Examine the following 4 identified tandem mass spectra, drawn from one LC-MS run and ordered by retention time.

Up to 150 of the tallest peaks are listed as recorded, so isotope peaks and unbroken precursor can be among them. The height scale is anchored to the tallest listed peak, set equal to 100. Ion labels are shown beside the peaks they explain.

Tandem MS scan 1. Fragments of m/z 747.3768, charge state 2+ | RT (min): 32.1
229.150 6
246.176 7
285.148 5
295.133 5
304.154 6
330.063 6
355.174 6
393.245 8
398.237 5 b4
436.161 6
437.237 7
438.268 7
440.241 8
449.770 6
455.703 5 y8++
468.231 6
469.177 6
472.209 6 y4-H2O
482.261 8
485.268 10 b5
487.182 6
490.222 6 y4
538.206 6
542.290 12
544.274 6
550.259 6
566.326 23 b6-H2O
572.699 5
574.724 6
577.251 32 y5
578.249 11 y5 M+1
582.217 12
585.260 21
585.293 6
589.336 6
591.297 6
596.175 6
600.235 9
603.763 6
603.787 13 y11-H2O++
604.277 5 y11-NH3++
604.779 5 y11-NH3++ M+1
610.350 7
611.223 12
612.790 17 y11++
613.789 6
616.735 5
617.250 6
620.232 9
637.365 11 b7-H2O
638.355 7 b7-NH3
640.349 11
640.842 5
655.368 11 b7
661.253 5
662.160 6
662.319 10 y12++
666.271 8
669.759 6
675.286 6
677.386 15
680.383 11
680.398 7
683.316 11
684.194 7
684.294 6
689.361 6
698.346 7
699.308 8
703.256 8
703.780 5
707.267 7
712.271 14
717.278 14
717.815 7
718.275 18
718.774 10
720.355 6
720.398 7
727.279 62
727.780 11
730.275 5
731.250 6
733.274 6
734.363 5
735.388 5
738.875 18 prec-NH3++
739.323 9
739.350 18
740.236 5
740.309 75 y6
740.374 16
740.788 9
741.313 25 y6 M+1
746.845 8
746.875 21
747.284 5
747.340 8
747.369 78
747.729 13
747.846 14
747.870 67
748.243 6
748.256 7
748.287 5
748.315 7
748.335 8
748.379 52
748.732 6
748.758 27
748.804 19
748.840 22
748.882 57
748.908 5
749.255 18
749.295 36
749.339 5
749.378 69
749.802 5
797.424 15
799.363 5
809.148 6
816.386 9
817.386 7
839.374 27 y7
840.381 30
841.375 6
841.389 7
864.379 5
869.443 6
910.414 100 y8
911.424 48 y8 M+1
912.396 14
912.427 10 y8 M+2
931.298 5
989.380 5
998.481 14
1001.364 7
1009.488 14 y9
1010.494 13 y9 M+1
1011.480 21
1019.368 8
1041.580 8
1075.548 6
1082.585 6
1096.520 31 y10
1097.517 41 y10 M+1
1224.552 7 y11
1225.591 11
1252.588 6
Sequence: LGVQSVAVYSEADR
Estimated probability: 99%
Chemical formula: C64H104N18O23
Cleavages seen: 9 of 13
Measured neutral mass: 1492.739 Da

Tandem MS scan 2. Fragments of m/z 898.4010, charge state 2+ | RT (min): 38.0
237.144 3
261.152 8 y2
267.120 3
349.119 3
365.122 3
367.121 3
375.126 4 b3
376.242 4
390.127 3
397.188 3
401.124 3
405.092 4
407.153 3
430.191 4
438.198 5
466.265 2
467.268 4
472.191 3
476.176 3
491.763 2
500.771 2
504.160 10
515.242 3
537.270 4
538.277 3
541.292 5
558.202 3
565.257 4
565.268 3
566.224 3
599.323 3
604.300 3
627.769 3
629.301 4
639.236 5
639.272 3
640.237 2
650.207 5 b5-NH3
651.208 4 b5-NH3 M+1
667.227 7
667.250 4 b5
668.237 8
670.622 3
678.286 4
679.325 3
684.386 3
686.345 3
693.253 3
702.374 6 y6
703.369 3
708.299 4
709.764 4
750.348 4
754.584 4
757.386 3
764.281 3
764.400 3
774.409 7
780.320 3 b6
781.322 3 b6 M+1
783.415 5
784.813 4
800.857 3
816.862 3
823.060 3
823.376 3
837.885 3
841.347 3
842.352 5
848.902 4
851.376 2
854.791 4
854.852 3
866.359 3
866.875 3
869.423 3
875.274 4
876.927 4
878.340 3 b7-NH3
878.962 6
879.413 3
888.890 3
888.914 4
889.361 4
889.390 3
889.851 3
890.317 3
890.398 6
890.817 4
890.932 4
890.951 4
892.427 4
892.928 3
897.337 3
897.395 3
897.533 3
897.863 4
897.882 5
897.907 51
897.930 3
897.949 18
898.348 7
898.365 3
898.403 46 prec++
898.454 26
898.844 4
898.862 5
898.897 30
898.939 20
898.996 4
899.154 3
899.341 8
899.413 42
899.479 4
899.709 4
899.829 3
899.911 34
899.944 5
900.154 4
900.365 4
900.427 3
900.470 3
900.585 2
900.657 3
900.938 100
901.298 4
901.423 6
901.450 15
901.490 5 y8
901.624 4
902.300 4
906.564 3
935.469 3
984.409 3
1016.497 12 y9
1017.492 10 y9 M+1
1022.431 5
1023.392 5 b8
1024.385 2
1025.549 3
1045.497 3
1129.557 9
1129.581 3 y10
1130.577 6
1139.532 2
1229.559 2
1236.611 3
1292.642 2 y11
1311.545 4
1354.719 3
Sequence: MENEYLDQANDVINK
Estimated probability: 90%
Chemical formula: C75H118N20O29S
Cleavages seen: 8 of 14
Measured neutral mass: 1794.787 Da

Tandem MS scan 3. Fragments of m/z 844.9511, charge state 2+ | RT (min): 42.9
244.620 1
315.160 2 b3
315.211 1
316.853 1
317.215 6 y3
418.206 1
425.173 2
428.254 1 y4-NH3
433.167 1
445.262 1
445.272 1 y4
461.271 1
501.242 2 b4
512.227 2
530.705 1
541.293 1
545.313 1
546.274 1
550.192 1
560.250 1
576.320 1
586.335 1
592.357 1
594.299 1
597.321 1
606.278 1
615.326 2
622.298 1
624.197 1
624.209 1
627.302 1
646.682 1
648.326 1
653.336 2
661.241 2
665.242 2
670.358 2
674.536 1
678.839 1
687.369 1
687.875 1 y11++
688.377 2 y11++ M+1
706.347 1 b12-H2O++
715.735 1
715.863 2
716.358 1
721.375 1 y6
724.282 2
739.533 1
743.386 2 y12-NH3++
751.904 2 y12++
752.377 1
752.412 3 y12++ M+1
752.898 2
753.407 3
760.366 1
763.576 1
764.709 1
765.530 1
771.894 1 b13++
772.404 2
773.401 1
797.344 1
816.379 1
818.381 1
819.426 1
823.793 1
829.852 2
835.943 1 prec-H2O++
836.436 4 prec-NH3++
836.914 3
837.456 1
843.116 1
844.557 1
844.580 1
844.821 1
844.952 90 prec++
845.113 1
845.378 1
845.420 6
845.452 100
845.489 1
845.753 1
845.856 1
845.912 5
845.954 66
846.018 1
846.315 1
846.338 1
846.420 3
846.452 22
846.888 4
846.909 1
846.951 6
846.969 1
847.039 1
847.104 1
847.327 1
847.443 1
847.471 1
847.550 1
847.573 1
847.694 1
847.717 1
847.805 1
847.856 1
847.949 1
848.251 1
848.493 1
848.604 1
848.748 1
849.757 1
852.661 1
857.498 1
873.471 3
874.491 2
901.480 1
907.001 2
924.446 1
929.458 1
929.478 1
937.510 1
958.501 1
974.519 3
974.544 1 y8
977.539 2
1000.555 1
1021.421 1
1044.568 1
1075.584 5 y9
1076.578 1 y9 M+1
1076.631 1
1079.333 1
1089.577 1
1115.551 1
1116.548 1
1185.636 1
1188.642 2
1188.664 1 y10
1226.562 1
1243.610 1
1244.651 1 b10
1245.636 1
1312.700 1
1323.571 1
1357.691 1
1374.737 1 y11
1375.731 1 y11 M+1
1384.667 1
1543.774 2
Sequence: SVQWITRPEFQGLK
Estimated probability: 98%
Chemical formula: C78H121N21O21
Cleavages seen: 9 of 13
Measured neutral mass: 1687.888 Da

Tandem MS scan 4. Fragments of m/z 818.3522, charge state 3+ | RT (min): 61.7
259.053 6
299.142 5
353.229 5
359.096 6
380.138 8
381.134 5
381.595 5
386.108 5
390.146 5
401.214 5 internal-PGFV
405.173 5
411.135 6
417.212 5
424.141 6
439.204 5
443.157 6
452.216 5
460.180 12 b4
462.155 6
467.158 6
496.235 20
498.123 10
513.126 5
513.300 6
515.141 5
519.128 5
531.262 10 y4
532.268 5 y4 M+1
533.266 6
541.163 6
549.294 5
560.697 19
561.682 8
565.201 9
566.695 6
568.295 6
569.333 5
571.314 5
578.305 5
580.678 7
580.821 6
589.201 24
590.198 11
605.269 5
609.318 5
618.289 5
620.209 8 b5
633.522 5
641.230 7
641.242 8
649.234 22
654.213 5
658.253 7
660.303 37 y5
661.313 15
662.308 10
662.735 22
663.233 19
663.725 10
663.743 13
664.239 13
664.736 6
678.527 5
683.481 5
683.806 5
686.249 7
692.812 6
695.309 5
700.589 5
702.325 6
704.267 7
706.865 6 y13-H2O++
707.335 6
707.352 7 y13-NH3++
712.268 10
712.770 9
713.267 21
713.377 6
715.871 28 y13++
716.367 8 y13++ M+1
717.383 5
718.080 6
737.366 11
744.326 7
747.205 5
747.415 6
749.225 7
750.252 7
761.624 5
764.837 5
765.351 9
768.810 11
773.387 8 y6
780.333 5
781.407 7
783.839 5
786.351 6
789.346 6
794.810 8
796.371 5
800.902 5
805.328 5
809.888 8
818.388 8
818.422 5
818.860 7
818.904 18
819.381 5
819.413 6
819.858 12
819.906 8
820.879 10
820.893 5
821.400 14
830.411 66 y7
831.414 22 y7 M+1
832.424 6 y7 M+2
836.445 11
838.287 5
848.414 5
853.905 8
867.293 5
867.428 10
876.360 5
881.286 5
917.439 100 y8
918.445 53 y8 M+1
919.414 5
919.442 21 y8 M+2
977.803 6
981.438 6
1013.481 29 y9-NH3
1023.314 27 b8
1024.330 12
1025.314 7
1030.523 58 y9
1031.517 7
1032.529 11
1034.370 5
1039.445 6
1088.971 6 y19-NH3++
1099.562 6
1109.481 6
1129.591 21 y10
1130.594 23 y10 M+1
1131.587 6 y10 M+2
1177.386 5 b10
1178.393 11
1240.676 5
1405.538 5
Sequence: C[Carbamidomethyl]VEAC[Carbamidomethyl]EC[Carbamidomethyl]NPGFVLSGLEC[Carbamidomethyl]VPR
Estimated probability: 99%
Chemical formula: C101H161N29O34S4
Cleavages seen: 11 of 20
Measured neutral mass: 2452.035 Da

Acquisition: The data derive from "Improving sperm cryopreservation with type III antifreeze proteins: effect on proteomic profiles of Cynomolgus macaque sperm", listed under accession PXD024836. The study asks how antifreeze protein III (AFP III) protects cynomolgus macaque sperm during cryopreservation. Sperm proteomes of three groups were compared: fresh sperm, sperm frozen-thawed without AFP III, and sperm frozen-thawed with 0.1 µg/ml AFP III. Digestion: trypsin. The experiment used timsTOF Pro as its mass spectrometer.